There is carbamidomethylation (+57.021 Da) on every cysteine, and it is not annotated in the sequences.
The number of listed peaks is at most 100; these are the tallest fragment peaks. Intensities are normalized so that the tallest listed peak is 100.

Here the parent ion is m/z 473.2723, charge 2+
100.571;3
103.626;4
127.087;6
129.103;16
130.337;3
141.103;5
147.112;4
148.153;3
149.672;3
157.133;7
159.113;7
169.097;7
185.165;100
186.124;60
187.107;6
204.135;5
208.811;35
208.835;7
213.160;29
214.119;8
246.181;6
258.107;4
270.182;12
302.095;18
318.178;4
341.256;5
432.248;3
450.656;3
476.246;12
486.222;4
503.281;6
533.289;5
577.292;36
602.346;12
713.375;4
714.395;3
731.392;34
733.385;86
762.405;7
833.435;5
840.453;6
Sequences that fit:
1) VIGVTGTNGK, confident
Formula: C40H72N12O14
Precursor mass error: +1.0 ppm
Explained intensity: 62%
Bonds covered: 7 of 9
Source protein: UDP-N-acetylmuramoyl-L-alanyl-D-glutamate--2,6-diaminopimelate ligase (murE, A0A3S6QQ19)
Organism: Liquorilactobacillus hordei
Interpreted peaks:
* 129.10 = y1-H2O
* 147.11 = y1
* 185.17 = a2
* 186.12 = y2-H2O
* 187.11 = y2-NH3
* 204.14 = y2
* 213.16 = b2
* 270.18 = b3
* 318.18 = y3
* 476.25 = y5
* 577.29 = y6
* 733.39 = y8

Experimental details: Recorded for this sample: organism: Liquorilactobacillus hordei; strain: TMW 1.1822; material: whole culture cells; treatment: none (single culture); time: 10 hour; medium: water kefir medium. Protease: trypsin. Recorded with HCD fragmentation (instrument: Q Exactive HF).